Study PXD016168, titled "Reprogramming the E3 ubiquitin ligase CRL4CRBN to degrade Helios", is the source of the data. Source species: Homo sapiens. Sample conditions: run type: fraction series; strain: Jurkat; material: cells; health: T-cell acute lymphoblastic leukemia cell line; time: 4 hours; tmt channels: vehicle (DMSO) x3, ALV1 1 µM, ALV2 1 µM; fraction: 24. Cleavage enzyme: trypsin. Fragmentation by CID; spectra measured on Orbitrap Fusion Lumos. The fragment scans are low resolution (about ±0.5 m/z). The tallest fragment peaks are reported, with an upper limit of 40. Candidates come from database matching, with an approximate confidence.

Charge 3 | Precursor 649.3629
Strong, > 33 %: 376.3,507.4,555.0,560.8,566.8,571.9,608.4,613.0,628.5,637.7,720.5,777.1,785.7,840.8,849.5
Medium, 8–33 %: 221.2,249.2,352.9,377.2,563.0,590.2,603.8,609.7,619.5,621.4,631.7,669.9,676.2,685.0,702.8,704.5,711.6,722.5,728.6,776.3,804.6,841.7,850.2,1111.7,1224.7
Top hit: TFQNSLIHLGLNTMK(tmt), probability 99%
Formula: C84[13C]4H145N22[15N]O24S | Monoisotopic mass: 1945.0658 Da | Error: +0.5 ppm | Bond coverage: 11 of 14 | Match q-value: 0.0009 | Protein: ATPase family gene 2 protein homolog A (AFG2A, Q8NB90) | Residues: 62-76 | Taxon: Homo sapiens | Observed mass: 1945.067 Da | Stretches of unproven order: T1-F2, H8-G10
Annotated peaks: {"y12^2+": 785.7, "y1": 376.3, "y13^2+": 849.5, "y2": 507.4, "b13^2+": 720.5, "y13^3+": 566.8, "y9^2+": 628.5, "y3": 608.4, "y8^2+": 571.9, "b11^2+": 613.0, "b13-H2O^2+": 711.6, "y11^2+": 728.6, "b12^2+": 669.9, "y9-H2O^2+": 619.5, "y4": 722.5, "y8-H2O^2+": 563.0, "a2": 221.2, "y10^2+": 685.0, "b11": 1224.7, "b2": 249.2, "b10": 1111.7, "b11-H2O^2+": 603.8, "b7": 804.6, "y4-H2O": 704.5}